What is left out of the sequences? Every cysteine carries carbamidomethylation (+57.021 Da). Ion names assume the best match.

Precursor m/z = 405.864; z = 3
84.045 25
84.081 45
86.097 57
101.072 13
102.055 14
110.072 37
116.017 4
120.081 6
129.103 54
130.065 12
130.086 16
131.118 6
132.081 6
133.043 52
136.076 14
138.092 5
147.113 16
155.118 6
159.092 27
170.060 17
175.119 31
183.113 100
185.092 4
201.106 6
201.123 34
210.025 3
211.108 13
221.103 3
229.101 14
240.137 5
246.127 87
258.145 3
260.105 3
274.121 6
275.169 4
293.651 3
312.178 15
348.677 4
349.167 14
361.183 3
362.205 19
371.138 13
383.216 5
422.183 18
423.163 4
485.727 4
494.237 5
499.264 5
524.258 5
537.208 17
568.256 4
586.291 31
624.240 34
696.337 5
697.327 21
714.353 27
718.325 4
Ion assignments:
immonium E-H2O	84.045
immonium K-NH3	84.081
immonium L/I	86.097
immonium Q	101.072
a(1)	102.055
immonium H	110.072
y(1)-H2O	129.103
y(1)-NH3	130.086
immonium C(cam)	133.043
y(2)^2	138.092
y(1)	147.113
a(2)	201.123
b(2)-H2O	211.108
y(2)-NH3	258.145
y(2)	275.169
y(5)^2	293.651
y(6)-H2O^2	348.677
y(6)-NH3^2	349.167
y(3)	362.205
b(3)-H2O	371.138
y(8)-NH3^2	485.727
y(8)^2	494.237
y(4)	499.264
y(5)	586.291
y(6)-H2O	696.337
y(6)-NH3	697.327
y(6)	714.353
Sequence: EVCIQSHSQK [0.99]
Modified residues: only the fixed ones
Matched intensity: 53%
Bonds covered: 7 of 9
Species: Plasmodium berghei
Neutral mass: 1214.570 Da
Order not fixed by the main ion series: E1-V2, C3-I4

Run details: The enzyme used for digestion was trypsin. The measurements were made on Q Exactive Plus.